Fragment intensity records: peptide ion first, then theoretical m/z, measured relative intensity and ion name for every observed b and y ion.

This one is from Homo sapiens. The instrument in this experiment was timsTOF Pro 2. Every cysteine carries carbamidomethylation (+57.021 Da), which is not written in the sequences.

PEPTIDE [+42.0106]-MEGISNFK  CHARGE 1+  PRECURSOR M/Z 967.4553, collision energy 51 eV
303.1009|567 <b2>
360.1224|804 <b3>
473.2065|999 <b4>
495.2562|245 <y4>
665.3617|567 <y6>
794.4043|686 <y7>

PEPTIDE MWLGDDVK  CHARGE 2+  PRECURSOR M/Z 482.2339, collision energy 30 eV
318.1271|377 <b2>
361.2082|306 <y3>
476.2351|410 <y4>
533.2566|999 <y5>
646.3406|932 <y6>
832.4199|332 <y7>

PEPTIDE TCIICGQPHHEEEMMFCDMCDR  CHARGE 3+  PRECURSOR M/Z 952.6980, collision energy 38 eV
375.1697|999 <b3>
705.3058|570 <b6>
833.3644|528 <b7>
856.2746|347 <y6>
1003.3430|314 <y7>
1012.3648|223 <y15++>
1104.9048|834 <y17++>
1134.3835|595 <y8>
1184.9202|330 <y18++>
1265.4240|917 <y9>
1298.0043|768 <y20++>